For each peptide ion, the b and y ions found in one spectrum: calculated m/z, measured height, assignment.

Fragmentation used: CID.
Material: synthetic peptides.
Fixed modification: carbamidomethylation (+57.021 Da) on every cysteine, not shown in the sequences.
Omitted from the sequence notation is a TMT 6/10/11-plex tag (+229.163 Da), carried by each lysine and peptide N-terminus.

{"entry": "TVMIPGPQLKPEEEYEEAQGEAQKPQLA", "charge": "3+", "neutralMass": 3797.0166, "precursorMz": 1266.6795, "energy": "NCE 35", "mzs": [428.250, 430.286, 561.327, 674.411, 762.473, 785.508, 828.485, 875.521, 913.567, 925.538, 940.042, 984.604, 1004.563, 1053.596, 1086.095, 1113.646, 1150.616, 1166.681, 1170.668, 1215.137, 1250.656, 1298.727, 1314.685, 1316.679, 1343.196, 1369.764, 1373.221, 1407.717, 1443.236, 1485.777, 1498.806, 1507.265, 1514.287, 1523.938, 1562.814, 1619.356, 1627.849, 1684.876, 1685.894, 1734.410, 1790.912], "intensities": [2, 11, 33, 46, 20, 9, 4, 7, 4, 20, 7, 13, 2, 4, 4, 2, 15, 4, 15, 17, 11, 4, 15, 7, 4, 9, 4, 4, 9, 7, 7, 13, 4, 7, 100, 9, 4, 7, 24, 4, 4], "annotation": ["y4", "b2", "b3", "b4", "b10++", "y5", "b6", "b12++", "y6", "b7", "b13++", "y7", "b14++", "b8", "b15++", "y8", "b16++", "b9", "y9", "b17++", "b18++", "y10", "b19++", "y19++", "b20++", "y11", "y20++", "b21++", "b22++", "y22++", "y12", "b23++", "y23++", "b10", "y24++", "y25++", "y13", "y26++", "b24++", "y27++", "y14"]}

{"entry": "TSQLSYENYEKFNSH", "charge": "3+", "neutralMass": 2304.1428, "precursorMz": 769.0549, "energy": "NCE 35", "mzs": [243.109, 331.218, 357.152, 418.250, 431.243, 495.764, 504.220, 546.308, 634.317, 659.393, 698.838, 746.425, 861.478, 880.428, 901.472, 909.488, 975.006, 990.521, 1038.531, 1075.544, 1152.573, 1153.584, 1267.627, 1315.637, 1444.679], "intensities": [12, 5, 7, 5, 16, 5, 19, 21, 35, 44, 7, 35, 19, 5, 100, 19, 16, 23, 30, 33, 16, 33, 5, 5, 7], "annotation": ["y2", "b1", "y3", "b2", "y5++", "y6++", "y4", "b3", "y8++", "b4", "y9++", "b5", "y5", "y12++", "b11++", "b6", "b12++", "y6", "b7", "b14++", "b8", "y7", "y8", "b9", "b10"]}

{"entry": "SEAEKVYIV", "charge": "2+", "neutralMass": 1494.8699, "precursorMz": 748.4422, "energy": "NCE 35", "mzs": [317.202, 446.245, 502.295, 517.282, 551.829, 633.361, 646.325, 689.903, 850.560, 979.603, 1003.582, 1050.640, 1102.651, 1179.682, 1265.714], "intensities": [2, 6, 17, 3, 36, 85, 8, 100, 7, 2, 1, 7, 2, 2, 1], "annotation": ["b1", "b2", "b5++", "b3", "b6++", "b7++", "b4", "b8++", "y5", "y6", "b5", "y7", "b6", "y8", "b7"]}

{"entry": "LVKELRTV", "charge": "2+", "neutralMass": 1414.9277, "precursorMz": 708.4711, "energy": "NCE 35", "mzs": [343.254, 375.235, 442.323, 464.815, 487.813, 488.319, 521.357, 537.348, 599.408, 617.362, 649.932, 799.581, 928.623, 974.620, 1041.707, 1073.688, 1197.808], "intensities": [15, 4, 10, 14, 2, 97, 10, 6, 44, 6, 42, 16, 100, 16, 6, 20, 1], "annotation": ["b1", "y3", "b2", "b4++", "y6++", "y4", "b5++", "y7++", "b6++", "y5", "b7++", "b3", "b4", "y6", "b5", "y7", "b6"]}

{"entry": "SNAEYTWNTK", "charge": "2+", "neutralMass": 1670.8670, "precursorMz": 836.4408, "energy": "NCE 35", "mzs": [317.202, 376.276, 431.245, 477.323, 502.282, 591.366, 631.325, 777.446, 794.388, 878.493, 895.436, 1041.557, 1081.515, 1170.599, 1195.558, 1241.636, 1296.606, 1355.679], "intensities": [12, 37, 22, 40, 27, 58, 100, 64, 62, 74, 50, 82, 21, 31, 29, 26, 19, 18], "annotation": ["b1", "y1", "b2", "y2", "b3", "y3", "b4", "y4", "b5", "y5", "b6", "y6", "b7", "y7", "b8", "y8", "b9", "y9"]}

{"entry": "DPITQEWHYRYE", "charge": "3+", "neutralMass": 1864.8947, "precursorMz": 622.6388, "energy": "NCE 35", "mzs": [311.124, 345.197, 384.177, 442.250, 467.225, 477.217, 541.738, 555.334, 630.288, 656.382, 700.346, 712.833, 761.360, 767.347, 778.396, 784.440, 859.928, 913.483, 953.426, 1082.469, 1099.562, 1210.528, 1311.575], "intensities": [9, 65, 35, 20, 31, 41, 11, 68, 80, 36, 18, 2, 67, 100, 15, 27, 2, 80, 31, 22, 22, 5, 2], "annotation": ["y2", "b1", "y5++", "b2", "y3", "y6++", "y7++", "b3", "y4", "b4", "b9++", "y10++", "y11++", "y5", "b10++", "b5", "b11++", "b6", "y6", "y7", "b7", "y8", "y9"]}

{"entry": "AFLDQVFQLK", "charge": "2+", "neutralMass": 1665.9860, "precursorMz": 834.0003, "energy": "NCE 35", "mzs": [301.207, 376.276, 448.276, 489.360, 561.360, 617.418, 676.387, 764.487, 804.445, 863.555, 903.514, 991.614, 1050.582, 1106.641, 1178.641, 1219.725, 1291.725, 1366.793], "intensities": [12, 24, 22, 19, 14, 18, 100, 46, 30, 14, 31, 65, 16, 23, 20, 13, 13, 14], "annotation": ["b1", "y1", "b2", "y2", "b3", "y3", "b4", "y4", "b5", "y5", "b6", "y6", "b7", "y7", "b8", "y8", "b9", "y9"]}

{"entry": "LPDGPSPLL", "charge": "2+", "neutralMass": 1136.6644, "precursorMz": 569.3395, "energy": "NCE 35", "mzs": [245.186, 342.239, 343.254, 429.271, 526.324, 555.334, 583.345, 612.355, 795.425, 796.440, 1006.577], "intensities": [1, 68, 37, 3, 3, 12, 8, 4, 21, 100, 6], "annotation": ["y2", "y3", "b1", "y4", "y5", "b3", "y6", "b4", "y8", "b6", "b8"]}

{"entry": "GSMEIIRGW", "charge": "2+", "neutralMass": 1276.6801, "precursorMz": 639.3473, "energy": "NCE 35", "mzs": [205.097, 262.119, 287.192, 374.224, 387.219, 418.220, 496.255, 505.264, 508.792, 531.304, 537.302, 634.307, 644.388, 747.391, 773.430, 860.475, 904.471, 991.503, 1073.598], "intensities": [2, 6, 5, 10, 2, 5, 1, 21, 100, 6, 30, 3, 27, 55, 6, 34, 7, 8, 2], "annotation": ["y1", "y2", "b1", "b2", "y6++", "y3", "y8++", "b3", "b7++", "y4", "b8++", "b4", "y5", "b5", "y6", "b6", "y7", "y8", "b8"]}

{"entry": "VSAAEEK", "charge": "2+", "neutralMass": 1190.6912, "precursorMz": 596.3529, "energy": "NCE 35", "mzs": [329.239, 376.276, 388.721, 416.271, 432.237, 487.308, 505.318, 558.345, 634.361, 687.387, 705.398, 776.435, 816.430, 863.467], "intensities": [39, 45, 3, 24, 4, 31, 47, 31, 23, 41, 33, 26, 29, 100], "annotation": ["b1", "y1", "y5++", "b2", "y6++", "b3", "y2", "b4", "y3", "b5", "y4", "y5", "b6", "y6"]}